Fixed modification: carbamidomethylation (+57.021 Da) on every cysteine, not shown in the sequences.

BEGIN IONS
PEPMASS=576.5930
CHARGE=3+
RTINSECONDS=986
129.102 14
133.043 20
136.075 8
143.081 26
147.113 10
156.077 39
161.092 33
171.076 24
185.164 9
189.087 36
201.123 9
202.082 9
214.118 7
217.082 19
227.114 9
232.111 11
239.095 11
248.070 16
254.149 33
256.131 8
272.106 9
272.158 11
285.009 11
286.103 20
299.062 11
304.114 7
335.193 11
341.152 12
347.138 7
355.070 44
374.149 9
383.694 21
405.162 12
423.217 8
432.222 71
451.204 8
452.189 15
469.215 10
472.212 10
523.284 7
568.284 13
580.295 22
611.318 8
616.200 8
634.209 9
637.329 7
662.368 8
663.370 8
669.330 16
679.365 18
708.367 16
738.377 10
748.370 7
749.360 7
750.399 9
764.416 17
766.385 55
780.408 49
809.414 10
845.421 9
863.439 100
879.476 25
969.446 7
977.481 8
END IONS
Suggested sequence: STDTSCVNPPTVQNAH (near certain)
Modifications: only the fixed ones
Molecular formula: C69H110N22O28S
Calculated monoisotopic mass: 1726.7581 Da
Mass error: -0.5 ppm
Matched intensity: 58%
Protein match: Complement factor H-related protein 1 (CFHR1, Q03591)
Location: 142-157
Species: Homo sapiens
Specificity: one end was not made by the enzyme
Fragment assignments: y(8) 863.439 | y(8)(2+) 432.222 | y(7) 766.385 | y(1) 156.077 | b(2) 189.087 | a(2) 161.092 | b(2)-H2O 171.076 | y(7)(2+) 383.694 | imm C(cam) 133.043 | b(3)-H2O 286.103 | internal TD 217.082 | y(6) 669.330 | internal SC 248.070 | y(4)-NH3 452.189 | y(5) 568.284 | b(4) 405.162 | y(4) 469.215 | internal TV 201.123 | internal CVN 374.149 | b(6)-H2O 634.209 | y(2) 227.114 | y(8)-H2O 845.421 | y(9) 977.481 | internal PTVQNA 611.318 | y(4)-H2O 451.204 | y(8)-H2O(2+) 423.217 | internal PPTVQ 523.284 | internal VN 214.118 | y(7)-NH3 749.360 | y(7)-H2O 748.370 | b(3) 304.114 | internal PPTVQN 637.329 | internal SCV 347.138

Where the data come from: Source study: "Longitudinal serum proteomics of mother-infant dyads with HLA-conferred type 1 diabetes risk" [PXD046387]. The sample is from Homo sapiens. Experimental condition: material: serum; clinical group: HLA-conferred type 1 diabetes risk; time: time of delivery. Enzyme: trypsin. Note that the data were acquired on Q Exactive HF with HCD fragmentation.